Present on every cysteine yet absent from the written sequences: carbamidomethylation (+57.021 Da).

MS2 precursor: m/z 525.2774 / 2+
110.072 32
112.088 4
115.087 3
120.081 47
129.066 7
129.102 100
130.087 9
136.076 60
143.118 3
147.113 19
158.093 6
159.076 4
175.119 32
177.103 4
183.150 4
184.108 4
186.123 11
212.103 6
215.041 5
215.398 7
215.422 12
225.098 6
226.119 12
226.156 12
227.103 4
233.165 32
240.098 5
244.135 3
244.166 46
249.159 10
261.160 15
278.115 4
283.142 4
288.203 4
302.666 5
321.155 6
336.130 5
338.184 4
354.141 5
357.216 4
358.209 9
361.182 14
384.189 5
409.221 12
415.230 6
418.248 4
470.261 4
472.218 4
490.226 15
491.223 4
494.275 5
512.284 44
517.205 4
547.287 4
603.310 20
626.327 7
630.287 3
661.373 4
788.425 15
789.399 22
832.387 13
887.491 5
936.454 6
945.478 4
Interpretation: IFYNPGPNK
Certainty: 0.99
Other possibilities: none in contention
Calculated monoisotopic mass: 1048.5342 Da
Error: +5.8 ppm
Backbone bonds with an ion: 8 of 8
Protein: PIFI-like Ig-like domain-containing protein (LOC100845363, I1GQJ4)
Protein positions: 96-104
Protein's organism: Brachypodium distachyon
Neutral mass: 1048.540 Da
Residues the ladder does not order: none
Peak annotations:
y1: 147.113
y3: 358.209
y4: 415.230
y5: 512.284
y6: 626.327
y8: 936.454
b2: 261.160
b7: 789.399
y1-H2O: 129.102
y1-NH3: 130.087
a2: 233.165
immonium F: 120.081
immonium Y: 136.076

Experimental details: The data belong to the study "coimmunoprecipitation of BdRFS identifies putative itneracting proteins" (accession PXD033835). Biological source: Brachypodium distachyon. The study looks for proteins that interact with the Brachypodium distachyon Regulator of Stress and Flowering protein (BdRFS) in healthy leaf tissue. An N-terminally His-SUMO-tagged BdRFS, truncated by its first 45 residues to make it soluble, was used as bait for co-immunoprecipitation, and the eluted proteins were identified by LC-MS/MS. The sample was digested using trypsin. Instrument and fragmentation method: Q Exactive HF, HCD.